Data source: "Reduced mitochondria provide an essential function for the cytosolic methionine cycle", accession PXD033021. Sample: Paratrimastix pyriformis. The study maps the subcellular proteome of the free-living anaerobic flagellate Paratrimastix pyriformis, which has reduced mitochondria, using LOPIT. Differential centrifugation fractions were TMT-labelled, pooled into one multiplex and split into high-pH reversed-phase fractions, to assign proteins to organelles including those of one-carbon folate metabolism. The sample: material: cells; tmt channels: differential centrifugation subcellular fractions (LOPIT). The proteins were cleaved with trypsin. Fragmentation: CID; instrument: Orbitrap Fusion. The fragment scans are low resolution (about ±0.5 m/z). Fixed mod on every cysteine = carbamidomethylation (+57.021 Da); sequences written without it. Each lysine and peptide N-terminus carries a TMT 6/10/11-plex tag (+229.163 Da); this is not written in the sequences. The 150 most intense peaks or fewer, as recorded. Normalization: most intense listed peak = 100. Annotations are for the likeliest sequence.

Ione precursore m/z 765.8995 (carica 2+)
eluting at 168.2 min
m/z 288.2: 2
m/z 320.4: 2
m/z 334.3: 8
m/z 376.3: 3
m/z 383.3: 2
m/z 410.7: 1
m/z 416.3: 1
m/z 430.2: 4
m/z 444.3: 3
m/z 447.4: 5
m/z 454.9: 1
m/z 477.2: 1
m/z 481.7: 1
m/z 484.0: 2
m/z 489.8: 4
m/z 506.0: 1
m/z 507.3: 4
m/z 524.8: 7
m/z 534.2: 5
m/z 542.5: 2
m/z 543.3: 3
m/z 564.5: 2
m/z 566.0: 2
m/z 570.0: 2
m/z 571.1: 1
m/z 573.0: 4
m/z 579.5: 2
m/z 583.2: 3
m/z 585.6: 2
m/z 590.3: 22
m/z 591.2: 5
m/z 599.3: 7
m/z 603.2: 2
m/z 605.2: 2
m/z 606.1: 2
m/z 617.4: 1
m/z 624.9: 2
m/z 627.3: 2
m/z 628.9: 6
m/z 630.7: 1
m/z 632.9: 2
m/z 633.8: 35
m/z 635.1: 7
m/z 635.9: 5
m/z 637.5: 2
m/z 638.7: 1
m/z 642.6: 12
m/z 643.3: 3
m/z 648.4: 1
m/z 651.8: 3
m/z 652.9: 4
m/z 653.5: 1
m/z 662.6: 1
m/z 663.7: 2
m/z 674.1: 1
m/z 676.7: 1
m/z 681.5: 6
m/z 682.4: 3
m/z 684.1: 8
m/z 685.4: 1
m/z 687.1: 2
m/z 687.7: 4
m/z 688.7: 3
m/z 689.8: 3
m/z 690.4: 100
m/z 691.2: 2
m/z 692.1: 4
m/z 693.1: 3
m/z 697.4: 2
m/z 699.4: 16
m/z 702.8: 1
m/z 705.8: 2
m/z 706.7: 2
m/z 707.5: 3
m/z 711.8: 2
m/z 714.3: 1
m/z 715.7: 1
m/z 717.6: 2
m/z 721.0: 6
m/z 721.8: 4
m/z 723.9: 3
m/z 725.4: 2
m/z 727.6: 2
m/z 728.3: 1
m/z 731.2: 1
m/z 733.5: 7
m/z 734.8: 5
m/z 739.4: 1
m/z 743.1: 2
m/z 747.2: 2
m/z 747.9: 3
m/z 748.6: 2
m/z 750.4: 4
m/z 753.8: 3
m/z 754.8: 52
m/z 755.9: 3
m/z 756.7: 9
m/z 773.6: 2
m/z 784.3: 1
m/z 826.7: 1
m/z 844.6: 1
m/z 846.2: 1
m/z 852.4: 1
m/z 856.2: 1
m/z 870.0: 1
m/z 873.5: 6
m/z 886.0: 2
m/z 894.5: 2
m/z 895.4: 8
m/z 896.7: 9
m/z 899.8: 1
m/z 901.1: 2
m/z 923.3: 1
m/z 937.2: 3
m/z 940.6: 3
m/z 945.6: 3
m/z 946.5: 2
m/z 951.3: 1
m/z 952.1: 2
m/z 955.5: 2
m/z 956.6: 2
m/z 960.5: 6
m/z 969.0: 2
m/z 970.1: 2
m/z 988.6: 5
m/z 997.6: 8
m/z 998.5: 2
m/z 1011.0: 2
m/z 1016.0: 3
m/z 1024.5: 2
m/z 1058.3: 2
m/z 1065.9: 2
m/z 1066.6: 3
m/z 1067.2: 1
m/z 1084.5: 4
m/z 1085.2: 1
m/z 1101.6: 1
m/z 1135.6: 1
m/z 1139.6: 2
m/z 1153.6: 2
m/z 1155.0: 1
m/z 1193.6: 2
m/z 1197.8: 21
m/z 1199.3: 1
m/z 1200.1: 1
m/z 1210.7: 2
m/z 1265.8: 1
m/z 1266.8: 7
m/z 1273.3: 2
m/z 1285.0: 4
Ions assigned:
334.3 y3
444.3 b2
447.4 y4
756.7 precursor-H2O^2
896.7 b6
940.6 y9
997.6 b7
998.5 b7 13C
1066.6 b8-H2O
1197.8 b9
1266.8 b10-H2O
Plausible peptides:
- DVFTGFTSLSLD, 0.90
Modifications: only the fixed ones
Molecular formula: C67[13C]4H108N13[15N]O23
Calculated mass: 1529.7816 Da
Matched intensity: 12%
Cleavages seen: 6 of 11
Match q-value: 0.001
Species: Paratrimastix pyriformis
Termini: one end was not made by the enzyme
Residues whose order the peaks leave open: D1-V2, T4-F6, S10-D12